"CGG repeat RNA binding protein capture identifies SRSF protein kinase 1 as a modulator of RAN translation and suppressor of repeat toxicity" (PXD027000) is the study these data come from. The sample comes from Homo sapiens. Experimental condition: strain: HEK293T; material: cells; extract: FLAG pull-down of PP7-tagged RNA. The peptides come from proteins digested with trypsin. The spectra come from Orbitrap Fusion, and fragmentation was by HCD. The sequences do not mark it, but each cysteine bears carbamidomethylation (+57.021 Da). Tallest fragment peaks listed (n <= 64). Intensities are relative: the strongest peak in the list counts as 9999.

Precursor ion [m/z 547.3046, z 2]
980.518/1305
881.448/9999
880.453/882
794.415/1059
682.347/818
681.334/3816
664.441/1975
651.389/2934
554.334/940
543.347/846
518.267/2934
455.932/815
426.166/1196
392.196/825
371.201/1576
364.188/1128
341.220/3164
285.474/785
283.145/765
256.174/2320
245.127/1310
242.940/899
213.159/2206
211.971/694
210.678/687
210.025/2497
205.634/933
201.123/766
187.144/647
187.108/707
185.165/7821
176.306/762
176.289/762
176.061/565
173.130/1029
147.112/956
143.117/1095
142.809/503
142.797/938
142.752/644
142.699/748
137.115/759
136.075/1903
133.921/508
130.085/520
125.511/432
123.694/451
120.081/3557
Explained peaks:
256.174  y2
371.201  y3
518.267  y4
681.334  y5
794.415  y6
881.448  y7
980.518  y8
213.159  b2
137.115  y1-H2O
185.165  a2
173.130  int. SL-CO
187.108  int. VS
201.123  int. SL
364.188  int. SLY
426.166  int. YFD
120.081  imm(F)
136.075  imm(Y)
First choice: LVSLYFDTK(+8.01)
Estimated confidence: 0.99
Competing matches: none found
Modifications: a heavy SILAC label on K9 | Precursor mass error: -0.0 ppm | Cleavages seen: 7 of 8 | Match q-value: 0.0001 | Precursor neutral mass: 1092.595 Da | Stretches of unproven order: T8-K9